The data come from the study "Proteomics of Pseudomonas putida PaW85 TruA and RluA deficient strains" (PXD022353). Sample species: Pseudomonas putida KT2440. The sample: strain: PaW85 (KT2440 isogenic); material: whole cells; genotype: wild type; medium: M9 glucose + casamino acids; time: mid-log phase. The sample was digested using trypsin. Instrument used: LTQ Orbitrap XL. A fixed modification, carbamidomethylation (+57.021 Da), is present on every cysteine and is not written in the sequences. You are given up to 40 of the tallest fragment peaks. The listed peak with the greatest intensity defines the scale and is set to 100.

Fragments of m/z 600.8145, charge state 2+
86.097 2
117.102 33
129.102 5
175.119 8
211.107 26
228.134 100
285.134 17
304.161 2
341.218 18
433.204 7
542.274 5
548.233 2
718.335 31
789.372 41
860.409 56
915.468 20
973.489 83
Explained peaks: 175.119 is y(1) +R | 304.161 is y(2) +E | 433.204 is y(3) +E | 548.233 is y(4) +D | 718.335 is y(6) +GI | 789.372 is y(7) +A | 860.409 is y(8) +A | 973.489 is y(9) +L | 228.134 is b(2) +VQ | 341.218 is b(3) +L | 542.274 is y(10)-H2O++ | 211.107 is b(2)-NH3 | 86.097 is imm. L/I
Candidate: VQLAAGIDEER (prob. 0.99)
Mods: none
Chemical formula: C50H85N15O19
Calculated mass: 1199.6146 Da
Explained intensity: 84%
Precursor neutral mass: 1199.614 Da
Order taken from the database: V1-Q2, G6-I7